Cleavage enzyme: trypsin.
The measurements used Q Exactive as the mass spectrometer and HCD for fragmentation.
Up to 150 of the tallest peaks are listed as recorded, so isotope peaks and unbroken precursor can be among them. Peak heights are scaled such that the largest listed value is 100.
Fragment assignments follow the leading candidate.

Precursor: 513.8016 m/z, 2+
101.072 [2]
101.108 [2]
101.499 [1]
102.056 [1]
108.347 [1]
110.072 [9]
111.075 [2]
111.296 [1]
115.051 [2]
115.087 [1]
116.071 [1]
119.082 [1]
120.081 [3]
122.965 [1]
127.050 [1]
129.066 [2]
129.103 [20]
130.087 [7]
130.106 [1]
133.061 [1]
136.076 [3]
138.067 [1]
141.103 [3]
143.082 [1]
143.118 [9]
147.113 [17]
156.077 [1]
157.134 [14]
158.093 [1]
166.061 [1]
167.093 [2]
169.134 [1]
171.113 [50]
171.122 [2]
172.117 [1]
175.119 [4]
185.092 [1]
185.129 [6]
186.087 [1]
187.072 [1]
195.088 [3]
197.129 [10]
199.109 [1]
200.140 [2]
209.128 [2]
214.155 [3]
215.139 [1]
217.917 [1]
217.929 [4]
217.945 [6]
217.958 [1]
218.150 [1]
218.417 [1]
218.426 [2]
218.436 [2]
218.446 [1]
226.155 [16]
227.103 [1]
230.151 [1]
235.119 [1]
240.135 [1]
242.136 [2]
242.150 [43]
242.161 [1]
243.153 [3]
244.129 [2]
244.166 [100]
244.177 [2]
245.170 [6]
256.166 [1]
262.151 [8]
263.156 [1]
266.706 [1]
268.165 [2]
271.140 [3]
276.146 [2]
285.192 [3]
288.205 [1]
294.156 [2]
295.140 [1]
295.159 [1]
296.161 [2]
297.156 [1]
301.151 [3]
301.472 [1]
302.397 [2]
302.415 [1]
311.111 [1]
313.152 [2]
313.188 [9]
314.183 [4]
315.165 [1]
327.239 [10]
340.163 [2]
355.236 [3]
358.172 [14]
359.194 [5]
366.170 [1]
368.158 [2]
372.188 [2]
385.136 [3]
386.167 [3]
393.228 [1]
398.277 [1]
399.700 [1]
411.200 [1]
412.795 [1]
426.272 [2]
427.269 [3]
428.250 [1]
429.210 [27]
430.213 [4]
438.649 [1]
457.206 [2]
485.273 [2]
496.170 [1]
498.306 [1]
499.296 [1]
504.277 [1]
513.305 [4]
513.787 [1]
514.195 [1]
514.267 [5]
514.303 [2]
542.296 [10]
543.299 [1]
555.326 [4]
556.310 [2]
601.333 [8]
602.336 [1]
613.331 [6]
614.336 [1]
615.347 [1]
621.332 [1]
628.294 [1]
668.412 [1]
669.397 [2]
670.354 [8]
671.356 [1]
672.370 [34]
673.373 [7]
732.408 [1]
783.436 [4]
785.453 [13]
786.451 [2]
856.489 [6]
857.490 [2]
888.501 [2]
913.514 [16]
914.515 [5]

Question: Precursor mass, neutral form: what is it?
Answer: 1025.589 Da, the result of (m/z minus 1.00728) times 2.

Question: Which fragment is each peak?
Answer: 147.113: y1 +K | 244.166: y2 +P | 359.194: y3 +D | 601.333: y4 +K(+114.04) | 672.370: y5 +A | 785.453: y6 +I | 393.228: y6²⁺ | 856.489: y7 +A | 913.514: y8 +G | 171.113: b2 +LG | 242.150: b3 +A | 355.236: b4 +I | 426.272: b5 +A | 668.412: b6 +K(+114.04) | 783.436: b7 +D | 129.103: y1-H2O | 130.087: y1-NH3 | 226.155: y2-H2O | 143.118: a2 | 214.155: a3 | 327.239: a4 | 398.277: a5 | 101.072: internal GA-CO | 129.066: internal GA | 157.134: internal AI-CO | 185.129: internal AI | 256.166: internal AIA | 313.188: internal GAIA | 314.183: internal AK(+114.04) | 358.172: internal K(+114.04)D | 427.269: internal IAK(+114.04) | 429.210: internal AK(+114.04)D | 498.306: internal AIAK(+114.04) | 542.296: internal IAK(+114.04)D | 101.108: imm K | 130.106: y1-H2O+i | 172.117: b2+i | 243.153: b3+i | 245.170: y2+i | 430.213: internal AK(+114.04)D+i | 543.299: internal IAK(+114.04)D+i | 602.336: y4+i | 673.373: y5+i | 786.451: y6+i | 857.490: y7+i | 914.515: y8+i

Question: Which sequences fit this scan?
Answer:
* LGAIAK(+114.04)DPK (confidence 99%)

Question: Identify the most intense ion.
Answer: m/z 244.166 is labelled y2, which refers to the last 2 residues (PK), charge 1+.

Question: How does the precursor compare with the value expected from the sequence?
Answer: Since the calculated m/z is 513.8007, the error works out to +1.7 ppm.

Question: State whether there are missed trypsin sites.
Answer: It has none.